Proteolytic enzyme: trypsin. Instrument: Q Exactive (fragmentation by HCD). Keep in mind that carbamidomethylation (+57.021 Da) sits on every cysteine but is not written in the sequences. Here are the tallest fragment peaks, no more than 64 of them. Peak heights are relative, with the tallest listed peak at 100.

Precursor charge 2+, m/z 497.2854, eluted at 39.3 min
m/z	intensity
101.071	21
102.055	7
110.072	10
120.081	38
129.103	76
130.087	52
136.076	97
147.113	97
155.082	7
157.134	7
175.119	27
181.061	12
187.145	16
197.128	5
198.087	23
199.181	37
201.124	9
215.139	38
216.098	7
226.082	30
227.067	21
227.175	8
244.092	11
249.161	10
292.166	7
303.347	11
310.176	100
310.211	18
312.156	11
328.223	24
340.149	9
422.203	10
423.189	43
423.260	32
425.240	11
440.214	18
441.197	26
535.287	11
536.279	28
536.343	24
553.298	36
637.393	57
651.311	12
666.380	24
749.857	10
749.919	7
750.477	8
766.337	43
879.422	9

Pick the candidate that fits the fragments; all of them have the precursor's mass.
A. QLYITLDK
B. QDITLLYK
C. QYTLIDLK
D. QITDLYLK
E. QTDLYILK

B (QDITLLYK). The counts of b and y ions that match are 1 for A, 7 for B, 1 for C, 3 for D and 2 for E.

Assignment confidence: 99%
Interpreted peaks: {"101.071": "a1", "129.103": "y1-H2O", "130.087": "y1-NH3", "136.076": "imm. Y", "147.113": "y1", "187.145": "int. IT-CO", "197.128": "int. IT-H2O", "199.181": "int. LL-CO", "215.139": "int. IT", "216.098": "a2", "226.082": "b2-H2O", "227.067": "b2-NH3", "227.175": "int. LL", "244.092": "b2", "292.166": "y2-H2O", "310.176": "y2", "310.211": "int. ITL-H2O", "328.223": "int. ITL", "340.149": "b3-NH3", "423.260": "y3", "440.214": "b4-H2O", "441.197": "b4-NH3", "536.343": "y4", "553.298": "b5-H2O", "637.393": "y5", "666.380": "b6-H2O", "750.477": "y6"}